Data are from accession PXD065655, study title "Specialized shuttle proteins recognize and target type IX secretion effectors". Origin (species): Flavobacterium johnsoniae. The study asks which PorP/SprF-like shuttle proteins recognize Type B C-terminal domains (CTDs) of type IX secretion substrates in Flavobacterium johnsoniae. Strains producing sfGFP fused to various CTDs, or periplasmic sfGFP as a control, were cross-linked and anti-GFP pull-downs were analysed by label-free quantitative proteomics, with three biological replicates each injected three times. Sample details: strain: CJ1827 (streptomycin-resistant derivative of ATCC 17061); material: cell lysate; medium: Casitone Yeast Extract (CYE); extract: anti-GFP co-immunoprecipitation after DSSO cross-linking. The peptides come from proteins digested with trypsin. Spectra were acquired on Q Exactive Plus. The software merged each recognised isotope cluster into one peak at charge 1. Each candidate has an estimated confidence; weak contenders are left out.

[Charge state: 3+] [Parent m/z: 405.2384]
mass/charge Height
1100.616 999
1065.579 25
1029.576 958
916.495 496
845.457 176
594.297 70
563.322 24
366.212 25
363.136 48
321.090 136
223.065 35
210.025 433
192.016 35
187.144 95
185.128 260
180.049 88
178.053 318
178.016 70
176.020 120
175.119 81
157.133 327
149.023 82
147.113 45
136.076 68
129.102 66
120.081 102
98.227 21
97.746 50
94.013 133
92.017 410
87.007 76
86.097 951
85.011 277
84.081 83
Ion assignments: 1100.616 y10; 1029.576 y9; 86.097 immonium L/I; 916.495 y8; 157.133 a2; 185.128 b2; 845.457 y7; 175.119 y1; 366.212 y6(2+)
Match: IAIANSEALRR
Certainty: confident, 99%
Mods: none
Monoisotopic mass: 1212.6939 Da
Matched intensity: 60%
Cleavages seen: 6 of 10
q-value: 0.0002
From protein: Flotillin (SAMN05444388_10855, A0A1M5R9L7)
Residues: 285-295